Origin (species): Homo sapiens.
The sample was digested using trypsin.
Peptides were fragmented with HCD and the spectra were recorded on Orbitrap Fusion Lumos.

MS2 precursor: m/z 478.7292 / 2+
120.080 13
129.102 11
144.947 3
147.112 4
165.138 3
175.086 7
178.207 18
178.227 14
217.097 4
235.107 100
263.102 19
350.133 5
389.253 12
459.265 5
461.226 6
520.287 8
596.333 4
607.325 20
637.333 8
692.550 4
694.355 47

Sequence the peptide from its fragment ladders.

The precursor ion at m/z 478.7292 carries charge 2+, so its neutral mass is 955.444 Da.

Beginning at water plus a proton (19.018), read the y ions from the C-terminus:
y1 147.112: +128.094 = K
y(n) 389.253: +242.141 = a gap that fits E + L/I, or K + N (order open)
y(n) 520.287: +131.034 = M
y(n) 607.325: +87.038 = S
y(n) 694.355: +87.030 = S
From the end of the y ladder to the whole peptide (MH+): 262.10 = a gap that fits D + F, or M + M (order open)

Starting from a proton (1.007), the b series reads from the N-terminus:
b2 263.102: +262.095 = a gap that fits D + F, or M + M (order open)
b3 350.133: +87.031 = S

The steps fix (262.095 Da)SSM(242.141 Da)K, where a mass stands for residues that they leave open.

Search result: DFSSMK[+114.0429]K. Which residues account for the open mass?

262.095: DF, 262.095 by calculation
242.141: K[+114.0429], 242.138 by calculation
The whole peptide comes to 955.443 Da, against 955.444 measured.

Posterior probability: 99%
Annotated peaks:
m/z 120.080: imm. F
m/z 129.102: y_1-H2O
m/z 147.112: y_1
m/z 235.107: a_2
m/z 263.102: b_2
m/z 350.133: b_3
m/z 389.253: y_2
m/z 520.287: y_3
m/z 607.325: y_4
m/z 694.355: y_5